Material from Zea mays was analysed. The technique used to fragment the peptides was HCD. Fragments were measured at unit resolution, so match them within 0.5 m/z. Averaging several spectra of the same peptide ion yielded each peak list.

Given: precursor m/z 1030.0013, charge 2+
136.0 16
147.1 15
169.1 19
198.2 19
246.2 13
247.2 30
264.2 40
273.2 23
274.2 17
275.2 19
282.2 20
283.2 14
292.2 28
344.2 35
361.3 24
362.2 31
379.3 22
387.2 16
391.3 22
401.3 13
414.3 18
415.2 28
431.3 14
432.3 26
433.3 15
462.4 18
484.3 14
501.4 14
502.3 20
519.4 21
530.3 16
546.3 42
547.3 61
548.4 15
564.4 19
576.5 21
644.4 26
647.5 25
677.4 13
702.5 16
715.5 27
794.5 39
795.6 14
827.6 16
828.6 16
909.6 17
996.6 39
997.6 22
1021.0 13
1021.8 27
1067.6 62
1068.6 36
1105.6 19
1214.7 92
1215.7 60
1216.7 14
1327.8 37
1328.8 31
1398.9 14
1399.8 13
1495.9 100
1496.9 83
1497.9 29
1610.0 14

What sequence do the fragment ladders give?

The precursor sits at m/z 1030.0013 with charge 2+, so the neutral mass is 2057.988 Da.

Starting from water plus a proton (19.018), the y series reads from the C-terminus:
y1 147.1: +128.1 = K/Q
y3 391.3: +244.2 = perhaps D + E, or F + P, or L/I + M, or M(+15.99) + P (order unknown)
y4 462.4: +71.1 = A
y5 576.5: +114.1 = N
y6 647.5: +71.0 = A
y7 794.5: +147.0 = F
y8 909.6: +115.1 = D
y9 996.6: +87.0 = S
y10 1067.6: +71.0 = A
y11 1214.7: +147.1 = F
y12 1327.8: +113.1 = L/I
y13 1398.9: +71.1 = A
y14 1495.9: +97.0 = P
y15 1610.0: +114.1 = N
Whole peptide (MH+) minus the last y ion: 449.0 = an unread stretch

b-ion series, N-terminus onward, starting at 1.007 (a proton):
b2 292.2: +291.2 = perhaps K/Q + Y (order unknown)
b3 379.3: +87.1 = S
b5 564.4: +185.1 = perhaps A + N, or G + K/Q (order unknown)

Joining the ladders at b 379.3 and y 1610.0: 70.7 = A

Reading, N- to C-terminus: {291.2}SANPALFASDFANA{244.2}(K/Q) (unresolved stretches are given as masses). L stands for leucine or isoleucine, which have the same mass.

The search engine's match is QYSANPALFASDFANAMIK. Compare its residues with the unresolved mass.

Gap 291.2 -> QY (291.122)
Gap 244.2 -> MI (244.125)
Total: 2057.988 Da calculated, 2057.988 Da from the precursor.

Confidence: secure, 99%
Peak identities: [(147.1, "y1"), (264.2, "a2"), (275.2, "b2-NH3"), (292.2, "b2"), (361.3, "b3-H2O"), (362.2, "b3-NH3"), (379.3, "b3"), (391.3, "y3"), (432.3, "b4-H2O"), (462.4, "y4"), (546.3, "b5-H2O"), (547.3, "b5-NH3"), (548.4, "b5-NH3 M+1"), (564.4, "b5"), (576.5, "y5"), (644.4, "b6-NH3"), (647.5, "y6"), (715.5, "b7-NH3"), (794.5, "y7"), (795.6, "y7 M+1"), (827.6, "b8-H2O"), (909.6, "y8"), (996.6, "y9"), (997.6, "y9 M+1"), (1021.0, "precursor-H2O++"), (1067.6, "y10"), (1068.6, "y10 M+1"), (1214.7, "y11"), (1215.7, "y11 M+1"), (1327.8, "y12"), (1328.8, "y12 M+1"), (1398.9, "y13"), (1399.8, "y13 M+1"), (1495.9, "y14"), (1496.9, "y14 M+1"), (1610.0, "y15")]